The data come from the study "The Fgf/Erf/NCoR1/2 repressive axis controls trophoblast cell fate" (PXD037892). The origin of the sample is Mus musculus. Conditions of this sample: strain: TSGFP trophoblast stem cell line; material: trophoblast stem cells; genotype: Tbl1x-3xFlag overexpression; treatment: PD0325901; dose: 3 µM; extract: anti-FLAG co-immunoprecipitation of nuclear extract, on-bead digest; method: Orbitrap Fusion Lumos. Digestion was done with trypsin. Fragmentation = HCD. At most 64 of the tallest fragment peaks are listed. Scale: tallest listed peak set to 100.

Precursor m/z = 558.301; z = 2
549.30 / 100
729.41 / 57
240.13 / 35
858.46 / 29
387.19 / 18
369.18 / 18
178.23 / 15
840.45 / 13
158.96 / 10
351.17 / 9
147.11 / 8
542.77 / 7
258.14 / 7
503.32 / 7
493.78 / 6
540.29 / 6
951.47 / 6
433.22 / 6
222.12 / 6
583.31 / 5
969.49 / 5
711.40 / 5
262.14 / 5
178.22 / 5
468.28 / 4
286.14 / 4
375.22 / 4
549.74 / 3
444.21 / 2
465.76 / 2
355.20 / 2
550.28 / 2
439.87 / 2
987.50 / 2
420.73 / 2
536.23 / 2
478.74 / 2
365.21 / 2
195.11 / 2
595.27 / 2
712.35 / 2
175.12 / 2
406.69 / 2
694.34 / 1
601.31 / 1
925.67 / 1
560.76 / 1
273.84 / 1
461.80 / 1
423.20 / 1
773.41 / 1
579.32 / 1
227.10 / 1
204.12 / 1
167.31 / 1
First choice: EKEPEKLDK, fairly high, 90%
Molecular formula: C48H82N12O18
Calculated monoisotopic mass: 1114.5870 Da
Matched intensity: 76%
Bond coverage: 7 of 8
Neutral mass: 1114.587 Da
Annotation: 147.11 (y1), 227.10 (int EP), 240.13 (b2-H2O), 258.14 (b2), 262.14 (y2), 355.20 (int KEP), 365.21 (y6(2+)), 369.18 (b3-H2O), 375.22 (y3), 387.19 (b3), 420.73 (y7-H2O(2+)), 468.28 (int PEKL), 493.78 (y8(2+)), 503.32 (y4), 549.30 (p-H2O(2+)), 583.31 (int PEKLD), 595.27 (b5-H2O), 711.40 (y6-H2O), 729.41 (y6), 840.45 (y7-H2O), 858.46 (y7), 951.47 (b8-H2O), 969.49 (b8)